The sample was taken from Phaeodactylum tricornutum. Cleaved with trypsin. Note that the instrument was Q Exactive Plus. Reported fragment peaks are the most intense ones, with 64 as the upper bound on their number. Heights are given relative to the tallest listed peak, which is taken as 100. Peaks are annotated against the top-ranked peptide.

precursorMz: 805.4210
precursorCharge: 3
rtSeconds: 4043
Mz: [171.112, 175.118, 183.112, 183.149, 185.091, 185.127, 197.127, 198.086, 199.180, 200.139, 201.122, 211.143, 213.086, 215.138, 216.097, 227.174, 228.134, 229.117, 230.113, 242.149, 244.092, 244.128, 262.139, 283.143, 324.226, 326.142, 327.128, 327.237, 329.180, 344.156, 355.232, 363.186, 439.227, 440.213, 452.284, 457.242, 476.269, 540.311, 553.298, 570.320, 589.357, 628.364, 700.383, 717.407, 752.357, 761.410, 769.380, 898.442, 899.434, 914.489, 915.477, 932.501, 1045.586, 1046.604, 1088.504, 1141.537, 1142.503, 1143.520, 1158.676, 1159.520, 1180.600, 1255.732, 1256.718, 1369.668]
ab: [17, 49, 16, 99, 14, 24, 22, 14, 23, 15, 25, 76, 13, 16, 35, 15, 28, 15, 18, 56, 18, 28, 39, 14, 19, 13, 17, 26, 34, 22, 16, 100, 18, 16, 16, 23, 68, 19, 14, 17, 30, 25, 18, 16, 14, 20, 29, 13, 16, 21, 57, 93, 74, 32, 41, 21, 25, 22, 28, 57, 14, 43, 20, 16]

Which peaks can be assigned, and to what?
262.139 (y2) | 363.186 (y3) | 476.269 (y4) | 589.357 (y5) | 717.407 (y6) | 932.501 (y8) | 1045.586 (y9) | 1158.676 (y10) | 628.364 (y11^2+) | 185.127 (b2) | 242.149 (b3) | 355.232 (b4) | 540.311 (b6) | 769.380 (b8) | 1088.504 (b11) | 1369.668 (b14) | 244.128 (y2-H2O) | 700.383 (y6-NH3) | 914.489 (y8-H2O) | 915.477 (y8-NH3) | 752.357 (b8-NH3) | 898.442 (b9-H2O) | 1142.503 (b12-NH3) | 327.237 (a4) | 171.112 (int(GI)) | 183.149 (int(PL-CO)) | 197.127 (int(IT-H2O)) | 198.086 (int(QS-H2O)) | 199.180 (int(LI-CO)) | 211.143 (int(PL)) | 215.138 (int(IT)) | 216.097 (int(QS)) | 227.174 (int(LI)) | 228.134 (int(GIG)) | 244.092 (int(QD)) | 324.226 (int(PLI)) | 326.142 (int(QSQ-H2O)) | 329.180 (int(IQS)) | 344.156 (int(QSQ)) | 452.284 (int(PLIQ)) | 457.242 (int(IQSQ))

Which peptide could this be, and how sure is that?
LAGIGQDNFGDAPLIQSQIITDK
Estimated confidence: near certain, 99%

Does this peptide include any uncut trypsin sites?
Count: 0.

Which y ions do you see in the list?
y2, y3, y4, y5, y6, y8, y9, y10 and y11.

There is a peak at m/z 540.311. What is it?
m/z 540.311 is assigned as b6, that is, the first 6 residues (LAGIGQ), charge 1+.